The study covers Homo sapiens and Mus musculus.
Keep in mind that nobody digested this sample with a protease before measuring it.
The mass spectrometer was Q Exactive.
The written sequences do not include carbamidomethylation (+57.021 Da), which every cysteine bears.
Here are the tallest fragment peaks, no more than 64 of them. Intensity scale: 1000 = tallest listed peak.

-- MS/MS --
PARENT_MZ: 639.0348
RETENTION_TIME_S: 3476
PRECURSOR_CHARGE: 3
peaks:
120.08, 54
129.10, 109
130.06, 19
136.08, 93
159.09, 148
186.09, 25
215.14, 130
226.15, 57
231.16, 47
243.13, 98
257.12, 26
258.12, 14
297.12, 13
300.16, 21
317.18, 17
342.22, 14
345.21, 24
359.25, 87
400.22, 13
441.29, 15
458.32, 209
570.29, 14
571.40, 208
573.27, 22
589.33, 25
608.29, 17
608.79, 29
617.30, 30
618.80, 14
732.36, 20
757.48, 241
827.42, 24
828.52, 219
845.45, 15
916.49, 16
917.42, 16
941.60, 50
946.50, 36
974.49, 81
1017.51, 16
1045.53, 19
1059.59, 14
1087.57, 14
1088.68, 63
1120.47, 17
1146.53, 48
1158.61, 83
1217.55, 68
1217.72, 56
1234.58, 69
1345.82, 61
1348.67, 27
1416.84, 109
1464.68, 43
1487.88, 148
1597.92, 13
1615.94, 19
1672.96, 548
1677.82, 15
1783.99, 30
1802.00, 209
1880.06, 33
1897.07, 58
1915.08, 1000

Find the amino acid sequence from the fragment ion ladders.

From precursor m/z 639.0348 and charge 3+, the neutral mass comes to 1914.083 Da.

We read the y series from the C-terminus, starting from water plus a proton (19.018):
y2 231.16: +212.14 = a gap consistent with L/I + V
y3 359.25: +128.09 = K
y4 458.32: +99.07 = V
y5 571.40: +113.08 = L/I
y6 757.48: +186.08 = W
y7 828.52: +71.04 = A
y8 941.60: +113.08 = L/I
y9 1088.68: +147.08 = F
y10 1217.72: +129.04 = E
y11 1345.82: +128.10 = K
y13 1487.88: +142.06 = a mass that would fit A + A
y14 1615.94: +128.06 = Q
y15 1672.96: +57.02 = G
y16 1802.00: +129.04 = E
Delta (MH+ - last y): 113.09 = L/I

b ions: N-terminus first, starting mass one proton (1.007):
b2 243.13: +242.12 = a gap consistent with E + L/I, or K + N
b3 300.16: +57.03 = G
b 570.29: +270.13 = a gap consistent with N + R
b 827.42: +257.13 = a gap consistent with A + W, or E + K, or R + T
b 974.49: +147.07 = F
b 1087.57: +113.08 = L/I
b 1158.61: +71.04 = A

These singly charged ions give only part of the sequence: LEGQ<gap 142.06>KEFLAWLVK<gap 212.14>. Each L may be isoleucine.

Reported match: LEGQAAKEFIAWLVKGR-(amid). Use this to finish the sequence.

The gap of 142.06 is AA, calculated 142.074.
The gap of 212.14 is GR-(amid), calculated 212.139.
Its calculated mass is 1914.084 Da, and the precursor gives 1914.083.

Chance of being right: 99%
Marked peaks: 120.08 (immonium F) | 159.09 (immonium W) | 186.09 (int. GQ) | 215.14 (a2) | 231.16 (y2) | 243.13 (b2) | 257.12 (int. GQA) | 258.12 (int. AW) | 300.16 (b3) | 342.22 (y3-NH3) | 359.25 (y3) | 400.22 (int. AAKE) | 441.29 (y4-NH3) | 458.32 (y4) | 570.29 (b6) | 571.40 (y5) | 757.48 (y6) | 827.42 (b8) | 828.52 (y7) | 941.60 (y8) | 946.50 (a9) | 974.49 (b9) | 1087.57 (b10) | 1088.68 (y9) | 1158.61 (b11) | 1217.72 (y10) | 1345.82 (y11) | 1416.84 (y12) | 1487.88 (y13) | 1597.92 (y14-H2O) | 1615.94 (y14) | 1672.96 (y15) | 1783.99 (y16-H2O) | 1802.00 (y16) | 1915.08 (p)